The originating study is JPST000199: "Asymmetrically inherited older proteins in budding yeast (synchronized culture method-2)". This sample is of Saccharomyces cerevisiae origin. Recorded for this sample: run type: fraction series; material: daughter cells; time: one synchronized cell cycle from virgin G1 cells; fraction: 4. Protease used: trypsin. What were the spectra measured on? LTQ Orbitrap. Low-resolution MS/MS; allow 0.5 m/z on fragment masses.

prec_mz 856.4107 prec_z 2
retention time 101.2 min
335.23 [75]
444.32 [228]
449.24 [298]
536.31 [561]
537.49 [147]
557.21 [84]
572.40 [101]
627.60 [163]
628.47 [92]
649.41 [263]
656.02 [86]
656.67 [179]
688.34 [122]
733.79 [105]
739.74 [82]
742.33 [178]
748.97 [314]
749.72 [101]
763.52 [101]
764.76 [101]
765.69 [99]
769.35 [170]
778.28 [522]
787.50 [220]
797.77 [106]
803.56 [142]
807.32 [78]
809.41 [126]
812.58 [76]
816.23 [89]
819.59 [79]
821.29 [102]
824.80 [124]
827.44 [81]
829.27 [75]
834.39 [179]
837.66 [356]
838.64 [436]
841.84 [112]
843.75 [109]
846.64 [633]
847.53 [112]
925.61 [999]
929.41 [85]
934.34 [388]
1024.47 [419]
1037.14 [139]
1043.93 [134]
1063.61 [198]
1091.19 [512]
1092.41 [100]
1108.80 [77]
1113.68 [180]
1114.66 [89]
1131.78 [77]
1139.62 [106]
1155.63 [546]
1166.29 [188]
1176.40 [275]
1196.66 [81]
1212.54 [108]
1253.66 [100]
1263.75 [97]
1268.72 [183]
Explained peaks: 335.23 (y2), 449.24 (y3), 536.31 (y4), 649.41 (y5), 778.28 (y6), 925.61 (y7), 1024.47 (y8), 1155.63 (y9), 1268.72 (y10), 444.32 (b5), 688.34 (b7), 787.50 (b8), 1063.61 (b10), 1263.75 (b12), 537.49 (y4 isotope)
Sequences that fit:
* LGASDIMVFEISNC(cam)R, 99%
Modifications: carbamidomethylation on C14
Matched intensity: 39%
Backbone bonds with an ion: 9 of 14
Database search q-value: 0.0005
Protein match: ATP phosphoribosyltransferase (HIS1, P00498)
Location: 282-296
Neutral mass: 1710.807 Da
Residues the ladder does not order: L1-D5, C14-R15